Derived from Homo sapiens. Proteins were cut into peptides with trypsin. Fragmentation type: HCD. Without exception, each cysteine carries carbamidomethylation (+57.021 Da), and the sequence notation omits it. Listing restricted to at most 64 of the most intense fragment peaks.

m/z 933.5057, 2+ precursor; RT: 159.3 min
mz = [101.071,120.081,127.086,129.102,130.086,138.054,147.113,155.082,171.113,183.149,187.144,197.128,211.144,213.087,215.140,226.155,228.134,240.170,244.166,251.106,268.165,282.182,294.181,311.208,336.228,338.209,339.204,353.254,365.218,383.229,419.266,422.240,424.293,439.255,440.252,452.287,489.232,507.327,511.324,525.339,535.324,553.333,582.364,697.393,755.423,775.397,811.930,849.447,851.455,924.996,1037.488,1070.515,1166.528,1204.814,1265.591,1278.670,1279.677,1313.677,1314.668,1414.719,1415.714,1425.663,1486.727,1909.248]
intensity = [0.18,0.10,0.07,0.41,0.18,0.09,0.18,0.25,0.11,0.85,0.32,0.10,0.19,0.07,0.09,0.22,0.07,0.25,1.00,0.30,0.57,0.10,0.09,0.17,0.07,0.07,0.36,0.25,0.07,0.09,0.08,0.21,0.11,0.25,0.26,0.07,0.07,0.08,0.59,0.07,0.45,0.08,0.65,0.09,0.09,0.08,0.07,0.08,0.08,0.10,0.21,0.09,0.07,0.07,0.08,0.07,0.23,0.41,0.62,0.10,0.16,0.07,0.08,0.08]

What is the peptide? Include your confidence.
IGPIATPDYIQN(+0.98)APGLPK
Conf.: 0.95

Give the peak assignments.
Q immonium 101.07; y1-H2O 129.10; y1-NH3 130.09; y1 147.11; b2 171.11; y2-H2O 226.16; a3 240.17; y2 244.17; b3 268.17; int(PIA) 282.18; int(GPIA) 339.20; int(PGLP) 365.22; int(PIAT) 383.23; a5 424.29; b5 452.29; int(PDYI) 489.23; y5 511.32; a6 525.34; b6-H2O 535.32; b6 553.33; y6 582.36; y7 697.39; parent-NH3^2+ 925.00; y12 1313.68; y13 1414.72; y13 isotope 1415.71

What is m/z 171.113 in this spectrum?
m/z 171.113 is assigned as b2, that is, the first 2 residues (IG), charge 1+.

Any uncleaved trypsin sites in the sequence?
Missed cleavages: none.

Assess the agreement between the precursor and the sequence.
m/z calculated: 933.5040. Resulting error: +1.8 ppm.

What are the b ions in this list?
b2, b3, b5 and b6.